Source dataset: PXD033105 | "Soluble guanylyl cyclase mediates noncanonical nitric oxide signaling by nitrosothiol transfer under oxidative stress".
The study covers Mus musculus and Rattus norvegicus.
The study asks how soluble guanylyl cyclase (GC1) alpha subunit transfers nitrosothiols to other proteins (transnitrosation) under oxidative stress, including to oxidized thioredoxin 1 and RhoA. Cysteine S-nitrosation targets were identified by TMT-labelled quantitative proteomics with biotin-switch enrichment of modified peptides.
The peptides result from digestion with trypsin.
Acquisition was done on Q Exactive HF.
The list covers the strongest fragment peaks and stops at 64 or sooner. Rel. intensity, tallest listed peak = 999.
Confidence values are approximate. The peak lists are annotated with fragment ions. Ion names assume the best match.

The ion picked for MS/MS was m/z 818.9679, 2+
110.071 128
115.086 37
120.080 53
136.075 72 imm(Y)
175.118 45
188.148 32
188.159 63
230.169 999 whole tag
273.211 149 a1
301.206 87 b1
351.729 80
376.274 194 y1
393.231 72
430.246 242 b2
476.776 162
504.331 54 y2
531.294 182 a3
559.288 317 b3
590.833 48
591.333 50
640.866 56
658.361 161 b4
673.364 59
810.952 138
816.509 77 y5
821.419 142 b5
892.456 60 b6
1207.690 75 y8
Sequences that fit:
1. (tmt)-AEEVYAQLQK(tmt) (confident)
Modifications: a TMT 6/10/11-plex tag on the N-terminus and a TMT 6/10/11-plex tag on K10
Bond coverage: 8 of 9